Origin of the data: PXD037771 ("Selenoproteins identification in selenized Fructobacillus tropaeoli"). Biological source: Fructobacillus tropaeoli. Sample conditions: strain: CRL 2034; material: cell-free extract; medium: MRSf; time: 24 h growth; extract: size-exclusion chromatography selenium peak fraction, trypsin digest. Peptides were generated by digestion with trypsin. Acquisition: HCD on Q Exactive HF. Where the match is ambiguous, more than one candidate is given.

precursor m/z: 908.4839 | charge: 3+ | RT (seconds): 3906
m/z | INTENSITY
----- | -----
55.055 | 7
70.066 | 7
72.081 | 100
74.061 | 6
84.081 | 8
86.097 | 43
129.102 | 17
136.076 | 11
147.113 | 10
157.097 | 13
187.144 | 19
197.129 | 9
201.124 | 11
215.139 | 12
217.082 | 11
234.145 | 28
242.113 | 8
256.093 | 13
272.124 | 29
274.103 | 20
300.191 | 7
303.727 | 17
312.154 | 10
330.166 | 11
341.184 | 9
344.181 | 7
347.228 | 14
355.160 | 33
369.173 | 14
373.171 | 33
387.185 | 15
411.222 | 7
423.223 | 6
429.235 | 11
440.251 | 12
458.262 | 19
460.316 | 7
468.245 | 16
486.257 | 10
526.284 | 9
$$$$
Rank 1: VGDTIETVVVSNVTSDKEGVAYLLSK
Reliability: probable, 90%
Other contenders: none in contention
Formula: C119H199N29O43; Calculated mass: 2722.4277 Da; Mass error: +0.8 ppm; Intensity explained: 85%; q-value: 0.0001; Observed mass: 2722.430 Da
Ions assigned: 72.08 imm V, 86.10 imm L/I, 355.16 b4-H2O, 373.17 b4, 272.12 b3, 234.15 y2, 274.10 int. GDT, 187.14 int. TI-CO, 458.26 a5, 129.10 a2, 468.25 b5-H2O, 387.19 int. GDTI, 347.23 y3, 157.10 b2, 256.09 int. GDT-H2O, 215.14 int. TI, 136.08 imm Y, 217.08 int. DT, 429.24 int. ETVV, 201.12 int. TV, 330.17 int. DTI, 312.15 int. DTI-H2O, 147.11 y1, 486.26 b5, 197.13 int. TI-H2O, 84.08 imm K-NH3, 344.18 int. TIE, 300.19 int. TVV, 460.32 y4, 74.06 y1++